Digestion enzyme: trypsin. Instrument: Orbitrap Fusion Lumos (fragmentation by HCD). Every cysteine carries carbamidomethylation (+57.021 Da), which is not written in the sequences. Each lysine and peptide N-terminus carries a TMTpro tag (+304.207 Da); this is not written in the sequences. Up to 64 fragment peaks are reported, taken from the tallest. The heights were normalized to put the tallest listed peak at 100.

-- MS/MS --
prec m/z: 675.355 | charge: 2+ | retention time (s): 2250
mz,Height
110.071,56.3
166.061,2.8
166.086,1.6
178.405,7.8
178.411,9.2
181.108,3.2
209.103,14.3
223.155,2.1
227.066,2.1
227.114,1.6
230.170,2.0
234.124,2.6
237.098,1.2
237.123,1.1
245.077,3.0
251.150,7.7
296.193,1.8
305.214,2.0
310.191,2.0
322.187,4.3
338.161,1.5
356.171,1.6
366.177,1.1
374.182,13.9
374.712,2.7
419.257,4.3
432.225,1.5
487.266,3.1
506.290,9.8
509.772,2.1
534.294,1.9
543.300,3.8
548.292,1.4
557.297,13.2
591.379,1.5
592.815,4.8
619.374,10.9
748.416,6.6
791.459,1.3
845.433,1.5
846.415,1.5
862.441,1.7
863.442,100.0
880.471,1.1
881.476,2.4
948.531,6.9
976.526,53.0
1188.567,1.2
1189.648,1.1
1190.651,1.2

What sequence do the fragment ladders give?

Taking the precursor at m/z 675.355 with its charge of 2+, we get a neutral mass of 1348.695 Da.

y-ion ladder, read starting at the C-terminus, from H2O plus a proton (19.018):
y1 166.086: +147.068 = F
y2 237.123: +71.037 = A
y3 374.182: +137.059 = H
y4 487.266: +113.084 = L/I
From: last y ion; to: whole peptide (MH+); difference: 862.44 = a gap of unknown composition

b-ion ladder, read starting at the N-terminus, from a single proton (1.007):
b1 419.257: +418.250 = N with the terminal +304.21
b2 506.290: +87.033 = S
b3 619.374: +113.084 = L/I
b4 748.416: +129.042 = E
b5 863.442: +115.026 = D
b6 976.526: +113.084 = L/I
Subtracting water and the last b ion from MH+: 355.17 = a gap of unknown composition

The peptide comes out as NSIEDIHAF, calculated mass 1348.695 Da. Telling L from I takes more than these masses.

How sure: 99%
Fragment matches: 110.071 [immonium H], 166.086 [y1], 181.108 [internal HA-28], 209.103 [internal HA], 223.155 [internal IH-28], 227.066 [internal ED-18], 237.123 [y2], 245.077 [internal ED], 251.150 [internal IH], 305.214 [tag ion], 322.187 [internal IHA], 356.171 [y3-18], 366.177 [internal DIH], 374.182 [y3], 419.257 [b1], 487.266 [y4], 506.290 [b2], 548.292 [b7-18^2], 557.297 [b7^2], 591.379 [a3], 592.815 [b8^2], 619.374 [b3], 748.416 [b4], 845.433 [b5-18], 846.415 [b5-17], 863.442 [b5], 948.531 [a6], 976.526 [b6]